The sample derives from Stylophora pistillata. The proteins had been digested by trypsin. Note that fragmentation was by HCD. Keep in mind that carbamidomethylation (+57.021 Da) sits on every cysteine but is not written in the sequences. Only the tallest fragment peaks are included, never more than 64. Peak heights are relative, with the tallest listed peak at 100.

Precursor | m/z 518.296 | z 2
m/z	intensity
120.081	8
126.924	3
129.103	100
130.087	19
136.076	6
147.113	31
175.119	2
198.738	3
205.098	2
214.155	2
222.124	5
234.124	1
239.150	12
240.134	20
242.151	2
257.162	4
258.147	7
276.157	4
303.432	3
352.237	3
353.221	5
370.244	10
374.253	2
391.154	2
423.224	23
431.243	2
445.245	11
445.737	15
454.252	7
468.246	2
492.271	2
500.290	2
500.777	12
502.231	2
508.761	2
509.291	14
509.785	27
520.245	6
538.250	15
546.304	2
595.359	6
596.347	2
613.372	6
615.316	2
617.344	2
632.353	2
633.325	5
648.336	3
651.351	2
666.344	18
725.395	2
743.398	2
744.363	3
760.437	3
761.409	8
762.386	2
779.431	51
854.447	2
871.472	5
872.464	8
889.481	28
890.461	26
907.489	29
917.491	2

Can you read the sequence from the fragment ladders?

The neutral mass of the precursor (m/z 518.296, 2+) is 1034.577 Da.

y series read C-terminus first; origin at water plus a proton (19.018):
y1 147.113: +128.095 = K
y2 276.157: +129.044 = E
y3 423.224: +147.067 = F
y4 538.250: +115.026 = D
y5 666.344: +128.094 = K
y6 779.431: +113.087 = L/I
y7 907.489: +128.058 = Q
Last y -> MH+ (whole peptide): 128.10 = K

b series, read from the N-terminus, beginning at a proton (1.007):
b2 257.162: +256.155 = maybe K + Q; order not shown
b3 370.244: +113.082 = L/I
b5 613.372: +243.128 = maybe D + K, or R + S; order not shown
b6 760.437: +147.065 = F
b7 889.481: +129.044 = E
End of the b ladder to MH+ - H2O: 128.09 = K

It matches KQIKDFEK, which is 1034.576 Da by calculation. Telling L from I takes more than these masses.

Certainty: almost certain
Assigned peaks: 147.11: y1, 276.16: y2, 423.22: y3, 538.25: y4, 666.34: y5, 779.43: y6, 907.49: y7, 454.25: y7^2, 257.16: b2, 370.24: b3, 613.37: b5, 760.44: b6, 889.48: b7, 445.25: b7^2, 129.10: y1-18, 130.09: y1-17, 258.15: y2-18, 520.25: y4-18, 648.34: y5-18, 761.41: y6-18, 890.46: y7-17, 445.74: y7-17^2, 239.15: b2-18, 240.13: b2-17, 352.24: b3-18, 353.22: b3-17, 595.36: b5-18, 596.35: b5-17, 743.40: b6-17, 871.47: b7-18, 872.46: b7-17, 509.29: precursor-18^2, 509.79: precursor-17^2, 214.16: internal QI-28, 242.15: internal QI, 120.08: immonium F